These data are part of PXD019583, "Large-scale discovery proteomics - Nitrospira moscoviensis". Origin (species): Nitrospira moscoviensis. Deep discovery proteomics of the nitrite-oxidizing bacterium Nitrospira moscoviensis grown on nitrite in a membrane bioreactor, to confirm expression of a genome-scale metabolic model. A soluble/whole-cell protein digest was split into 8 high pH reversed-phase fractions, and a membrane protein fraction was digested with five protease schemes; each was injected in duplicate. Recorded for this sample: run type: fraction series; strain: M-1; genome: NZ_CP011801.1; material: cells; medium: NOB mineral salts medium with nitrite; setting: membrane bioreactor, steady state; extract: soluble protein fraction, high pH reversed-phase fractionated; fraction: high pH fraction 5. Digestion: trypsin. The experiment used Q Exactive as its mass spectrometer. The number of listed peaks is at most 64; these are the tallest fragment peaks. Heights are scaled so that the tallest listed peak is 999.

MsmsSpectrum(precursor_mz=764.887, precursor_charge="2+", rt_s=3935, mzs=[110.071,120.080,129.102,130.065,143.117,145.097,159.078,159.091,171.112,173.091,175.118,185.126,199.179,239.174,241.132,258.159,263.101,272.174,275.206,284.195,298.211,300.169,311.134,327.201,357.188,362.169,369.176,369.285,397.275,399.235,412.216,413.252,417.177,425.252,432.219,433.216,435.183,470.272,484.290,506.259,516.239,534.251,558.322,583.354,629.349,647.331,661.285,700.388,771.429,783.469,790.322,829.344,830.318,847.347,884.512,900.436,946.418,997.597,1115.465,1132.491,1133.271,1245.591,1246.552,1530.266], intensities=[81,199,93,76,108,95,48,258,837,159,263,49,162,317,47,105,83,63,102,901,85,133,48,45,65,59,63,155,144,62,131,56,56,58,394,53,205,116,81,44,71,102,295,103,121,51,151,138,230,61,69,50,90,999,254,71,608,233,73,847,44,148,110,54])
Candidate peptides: {"VALIWVGENDQER": "very strong, 99%"}
PTMs: none
Calculated monoisotopic mass: 1527.7682 Da
Matched intensity: 61%
Cleavages seen: 9 of 12
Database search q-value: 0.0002
From protein: Acetate--CoA ligase (acsA, A0A0K2GF43)
Protein positions: 96-108
Taxon: Nitrospira moscoviensis
Residues the ladder does not order: V1-A2, N9-D10, Q11-E12
Peak labels:
y7 847.35
b3 284.20
y9 1132.49
b2 171.11
y8 946.42
y3 432.22
y1 175.12
Imm-W 159.09
a4 369.29
y5 661.29
y10 1245.59
b4 397.28
internal IW 300.17
a2 143.12
b5 583.35
y7-NH3 830.32
internal ALI 298.21
internal ALIW 484.29
y9-NH3 1115.47
y6 790.32
internal IW-CO 272.17
internal IWV 399.24
internal LIW 413.25
y7-H2O 829.34
internal AL 185.13